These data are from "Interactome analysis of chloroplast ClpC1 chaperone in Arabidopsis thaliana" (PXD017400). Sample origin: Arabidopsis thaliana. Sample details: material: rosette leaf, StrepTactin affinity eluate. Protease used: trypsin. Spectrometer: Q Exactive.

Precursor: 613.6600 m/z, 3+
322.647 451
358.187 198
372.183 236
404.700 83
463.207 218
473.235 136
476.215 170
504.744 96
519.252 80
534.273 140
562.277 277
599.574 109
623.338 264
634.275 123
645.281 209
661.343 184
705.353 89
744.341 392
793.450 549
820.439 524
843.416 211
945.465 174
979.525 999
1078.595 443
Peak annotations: 623.338: y5, 793.450: y7 +GL, 979.525: y8 +W, 1078.595: y9 +V, 820.439: y15²⁺, 645.281: b7-NH3, 322.647: b7-H2O²⁺, 744.341: b8-NH3, 372.183: b8-H2O²⁺, 843.416: b9-NH3, 463.207: internal-PGGHN, 562.277: internal-PGGHNV
Putative peptide: QAPGGHNVVWGLYEALK (prob. 0.90)
Calculated mass: 1837.9475 Da | Intensity explained: 75% | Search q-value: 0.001 | Measured neutral mass: 1837.958 Da | Order not shown by the fragments: Q1-A2, P3-V8, G11-L12, Y13-K17